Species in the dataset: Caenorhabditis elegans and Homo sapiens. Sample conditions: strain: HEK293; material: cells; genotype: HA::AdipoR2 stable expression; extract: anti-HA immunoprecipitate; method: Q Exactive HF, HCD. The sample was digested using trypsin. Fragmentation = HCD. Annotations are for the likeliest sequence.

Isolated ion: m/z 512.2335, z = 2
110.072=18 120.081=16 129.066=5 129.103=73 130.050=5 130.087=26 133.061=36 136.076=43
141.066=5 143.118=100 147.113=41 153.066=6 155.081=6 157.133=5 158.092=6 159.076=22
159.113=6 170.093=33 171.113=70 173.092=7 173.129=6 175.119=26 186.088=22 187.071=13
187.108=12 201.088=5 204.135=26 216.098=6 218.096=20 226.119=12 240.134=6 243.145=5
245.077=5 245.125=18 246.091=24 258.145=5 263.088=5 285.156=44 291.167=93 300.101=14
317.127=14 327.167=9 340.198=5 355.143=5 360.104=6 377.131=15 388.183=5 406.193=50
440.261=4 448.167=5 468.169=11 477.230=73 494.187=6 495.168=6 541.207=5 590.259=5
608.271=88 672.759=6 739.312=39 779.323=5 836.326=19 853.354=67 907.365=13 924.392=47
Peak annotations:
- 143.118: a2+
- 291.167: y3+
- 608.271: y6+
- 129.103: y1-H2O+
- 477.230: y5+
- 171.113: b2+
- 853.354: y8+
- 406.193: y4+
- 924.392: y9+
- 285.156: b3+
- 147.113: y1+
- 739.312: y7+
- 204.135: y2+
- 130.087: y1-NH3+
- 246.091: int NM
- 159.076: int AD-CO
- 186.088: int AN
- 218.096: int NM-CO
- 836.326: y8-NH3+
- 377.131: int NMM
- 317.127: int ANM
- 907.365: y9-NH3+
- 187.071: int AD
- 187.108: y2-NH3+
- 158.092: int AN-CO
- 388.183: y4-H2O+
- 448.167: int ANMM
- 263.088: int MM
- 590.259: y6-H2O+
Putative peptide: VANMMADSGK
Match confidence: firm, 99%
Mods: none; Elemental formula: C40H70N12O15S2; Precursor mass error: -0.1 ppm; Share of listed intensity explained: 74%; Backbone bonds with an ion: 9 of 9; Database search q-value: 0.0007; Taxon: Homo sapiens; Precursor neutral mass: 1022.452 Da; Order not fixed by the main ion series: none